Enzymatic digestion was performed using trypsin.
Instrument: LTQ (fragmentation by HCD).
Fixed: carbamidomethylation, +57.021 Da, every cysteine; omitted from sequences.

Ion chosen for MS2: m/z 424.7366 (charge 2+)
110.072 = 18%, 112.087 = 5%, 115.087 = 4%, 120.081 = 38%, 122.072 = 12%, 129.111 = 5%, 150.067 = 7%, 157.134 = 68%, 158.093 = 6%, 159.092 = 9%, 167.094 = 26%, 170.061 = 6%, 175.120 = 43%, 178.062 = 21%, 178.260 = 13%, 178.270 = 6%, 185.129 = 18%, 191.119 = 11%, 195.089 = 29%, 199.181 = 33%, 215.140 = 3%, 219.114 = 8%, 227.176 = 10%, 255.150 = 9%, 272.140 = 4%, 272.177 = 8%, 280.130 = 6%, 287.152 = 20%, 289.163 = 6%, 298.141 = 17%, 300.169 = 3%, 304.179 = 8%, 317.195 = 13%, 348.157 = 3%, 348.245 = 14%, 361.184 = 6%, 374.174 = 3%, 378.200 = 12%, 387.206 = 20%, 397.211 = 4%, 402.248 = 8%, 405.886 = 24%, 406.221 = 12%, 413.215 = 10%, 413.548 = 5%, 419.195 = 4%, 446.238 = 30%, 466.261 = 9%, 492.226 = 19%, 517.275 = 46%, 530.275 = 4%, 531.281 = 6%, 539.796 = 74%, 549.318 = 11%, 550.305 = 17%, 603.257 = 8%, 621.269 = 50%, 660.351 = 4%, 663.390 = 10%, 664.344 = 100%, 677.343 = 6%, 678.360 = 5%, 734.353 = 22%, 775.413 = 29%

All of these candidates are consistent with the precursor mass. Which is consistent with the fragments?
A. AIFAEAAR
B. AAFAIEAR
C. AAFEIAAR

A.

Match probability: 99%
Ion assignments: 175.120 y1 +R; 317.195 y3 +AA; 446.238 y4 +E; 517.275 y5 +A; 664.344 y6 +F; 185.129 b2 +AI; 158.093 y1-NH3; 300.169 y3-NH3; 157.134 a2; 348.157 internal FAE; 419.195 internal FAEA; 112.087 immonium R-NH3; 120.081 immonium F
Further peaks fit a co-eluting peptide: GHFRPEFLNR, charge 3, m/z 424.89; its peaks: 195.089 b2; 289.163 y2; 402.248 y3; 549.318 y4; 678.360 y5; 775.413 y6